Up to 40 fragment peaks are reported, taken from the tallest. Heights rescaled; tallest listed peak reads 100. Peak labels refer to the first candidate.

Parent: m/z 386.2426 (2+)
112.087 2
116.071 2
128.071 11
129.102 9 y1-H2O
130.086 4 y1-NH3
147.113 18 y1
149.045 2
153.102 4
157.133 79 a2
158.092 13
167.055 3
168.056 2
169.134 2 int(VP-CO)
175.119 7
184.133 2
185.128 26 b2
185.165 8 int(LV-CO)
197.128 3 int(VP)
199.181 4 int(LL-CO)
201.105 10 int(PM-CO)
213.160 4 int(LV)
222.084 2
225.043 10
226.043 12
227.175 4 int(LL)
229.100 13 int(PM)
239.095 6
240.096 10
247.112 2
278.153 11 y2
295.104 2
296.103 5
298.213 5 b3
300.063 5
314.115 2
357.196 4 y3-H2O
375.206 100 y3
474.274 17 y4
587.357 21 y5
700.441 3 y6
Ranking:
1. ALLVPMK: 0.99
Mods: none
Chemical formula: C36H66N8O8S
Matched intensity: 77%
Bonds covered: 6 of 6
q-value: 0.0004
Precursor neutral mass: 770.471 Da
Order not fixed by the main ion series: none

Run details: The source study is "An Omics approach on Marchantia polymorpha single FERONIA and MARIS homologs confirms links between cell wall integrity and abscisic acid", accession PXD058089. The sample was obtained from Marchantia polymorpha. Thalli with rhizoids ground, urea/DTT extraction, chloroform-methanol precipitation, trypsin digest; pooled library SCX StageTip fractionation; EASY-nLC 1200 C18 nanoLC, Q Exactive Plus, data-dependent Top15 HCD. Recorded for this sample: run type: fraction series; material: thallus with rhizoids; pooled conditions: Tak-1, Tak-2, Mpfer-1, Mpmri-1; extract: strong cation exchange fractionation; fraction: SCX fraction 5. Digested with trypsin. Fragment spectra were generated by HCD and measured on Q Exactive Plus.